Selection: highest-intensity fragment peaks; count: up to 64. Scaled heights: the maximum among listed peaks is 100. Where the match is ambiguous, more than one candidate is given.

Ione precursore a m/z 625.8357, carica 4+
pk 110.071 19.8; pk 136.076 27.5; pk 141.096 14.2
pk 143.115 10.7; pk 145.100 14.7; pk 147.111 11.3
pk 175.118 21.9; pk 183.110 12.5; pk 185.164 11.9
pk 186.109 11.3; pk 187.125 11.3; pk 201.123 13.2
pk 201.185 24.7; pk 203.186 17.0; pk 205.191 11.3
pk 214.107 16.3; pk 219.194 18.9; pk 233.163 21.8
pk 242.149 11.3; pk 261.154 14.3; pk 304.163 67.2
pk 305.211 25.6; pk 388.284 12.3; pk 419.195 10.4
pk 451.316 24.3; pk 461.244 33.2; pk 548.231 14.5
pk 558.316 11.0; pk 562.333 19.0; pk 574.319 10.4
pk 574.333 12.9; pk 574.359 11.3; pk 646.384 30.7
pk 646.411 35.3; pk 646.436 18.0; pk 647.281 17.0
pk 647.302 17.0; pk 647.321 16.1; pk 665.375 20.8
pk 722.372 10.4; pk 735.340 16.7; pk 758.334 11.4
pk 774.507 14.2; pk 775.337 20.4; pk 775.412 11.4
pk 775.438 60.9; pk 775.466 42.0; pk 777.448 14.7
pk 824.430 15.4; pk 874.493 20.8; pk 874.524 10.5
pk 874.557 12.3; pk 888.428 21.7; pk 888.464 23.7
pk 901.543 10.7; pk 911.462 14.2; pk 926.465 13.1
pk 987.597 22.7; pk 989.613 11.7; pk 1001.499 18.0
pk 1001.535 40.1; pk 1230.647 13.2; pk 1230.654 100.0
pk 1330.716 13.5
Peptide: [iTRAQ8plex]-GQRPSVWDVLFSSYLSQAR 99%
Modifications: an iTRAQ 8-plex tag on the N-terminus | Elemental formula: C106[13C]7H174N31[15N]O32 | Calculated monoisotopic mass: 2499.3177 Da | Explained intensity: 24% | Bonds covered: 9 of 18 | Taxon: Felis catus
Assigned peaks:
1230.654  b8
461.244  y4
646.384  b3
136.076  immonium Y
305.211  whole tag
175.118  y1
665.375  b9²⁺
824.430  y7
911.462  y8
574.333  y5
558.316  b7²⁺

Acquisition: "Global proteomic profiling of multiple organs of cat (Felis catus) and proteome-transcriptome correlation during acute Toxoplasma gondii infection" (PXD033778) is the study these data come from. The sample material stems from Felis catus. The digestion used trypsin. The instrument in this experiment was TripleTOF 5600.